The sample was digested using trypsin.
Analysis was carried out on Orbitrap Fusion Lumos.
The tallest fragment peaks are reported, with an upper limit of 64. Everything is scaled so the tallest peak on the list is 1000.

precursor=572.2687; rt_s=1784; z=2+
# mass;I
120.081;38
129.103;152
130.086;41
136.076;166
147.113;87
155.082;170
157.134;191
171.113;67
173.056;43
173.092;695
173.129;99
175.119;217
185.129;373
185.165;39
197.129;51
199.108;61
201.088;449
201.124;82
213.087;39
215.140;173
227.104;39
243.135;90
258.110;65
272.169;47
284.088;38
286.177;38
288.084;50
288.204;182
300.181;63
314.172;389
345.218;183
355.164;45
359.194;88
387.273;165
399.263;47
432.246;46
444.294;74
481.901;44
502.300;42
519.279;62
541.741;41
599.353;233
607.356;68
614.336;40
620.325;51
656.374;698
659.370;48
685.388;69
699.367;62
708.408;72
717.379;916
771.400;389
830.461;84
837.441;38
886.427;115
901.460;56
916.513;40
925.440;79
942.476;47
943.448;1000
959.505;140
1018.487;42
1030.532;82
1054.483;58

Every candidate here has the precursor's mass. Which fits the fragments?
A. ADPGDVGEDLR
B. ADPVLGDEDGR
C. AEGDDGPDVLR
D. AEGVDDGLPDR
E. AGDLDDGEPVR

The peptide is AEGDDGPDVLR (C). Matched b and y ions per candidate: 2 for A, 1 for B, 12 for C, 5 for D and 1 for E.

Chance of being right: 0.99
Fragment matches: 155.082 = internal-GP, 173.056 = internal-GD, 173.092 = a2+, 175.119 = y1+, 201.088 = b2+, 213.087 = internal-PD, 258.110 = b3+, 288.084 = internal-GDD, 288.204 = y2+, 300.181 = y5++, 387.273 = y3+, 502.300 = y4+, 599.353 = y5+, 656.374 = y6+, 771.400 = y7+, 886.427 = y8+, 925.440 = y9-H2O+, 943.448 = y9+, 1054.483 = y10-H2O+